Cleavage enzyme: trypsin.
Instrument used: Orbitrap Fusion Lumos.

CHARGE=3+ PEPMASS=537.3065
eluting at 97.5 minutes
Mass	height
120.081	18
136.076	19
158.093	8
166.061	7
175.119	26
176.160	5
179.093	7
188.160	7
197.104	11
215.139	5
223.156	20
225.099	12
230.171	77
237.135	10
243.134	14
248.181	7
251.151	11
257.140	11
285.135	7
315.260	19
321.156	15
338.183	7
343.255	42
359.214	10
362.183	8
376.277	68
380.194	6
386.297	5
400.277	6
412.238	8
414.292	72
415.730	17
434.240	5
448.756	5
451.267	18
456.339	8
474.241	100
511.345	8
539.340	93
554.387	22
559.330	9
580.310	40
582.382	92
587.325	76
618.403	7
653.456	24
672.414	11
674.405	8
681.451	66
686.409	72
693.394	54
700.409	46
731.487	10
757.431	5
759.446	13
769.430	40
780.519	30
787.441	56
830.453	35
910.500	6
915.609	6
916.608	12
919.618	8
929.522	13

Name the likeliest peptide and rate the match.
(tmt)-EDLLSHFYK(tmt) (prob. 99%)

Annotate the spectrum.
F immonium	120.081
Y immonium	136.076
intact tag	230.171
b(1)	359.214
y(1)	376.277
y(4) 2+	412.238
b(2)	474.241
y(2)	539.340
a(3)	559.330
b(3)	587.325
a(4)	672.414
y(3)	686.409
b(4)	700.409
a(5)	759.446
b(5)-H2O	769.430
b(5)	787.441
y(5)	910.500
Looks chimeric with: (tmt)-IAPAVVHIELYR, charge 3, m/z 537.33; its peaks: y(1) 175.119, y(2) 338.183, b(2) 414.292, y(3) 451.267, b(3) 511.345, y(4) 580.310, b(4) 582.382, b(5) 681.451, y(5) 693.394, b(6) 780.519, y(6) 830.453, y(7) 929.522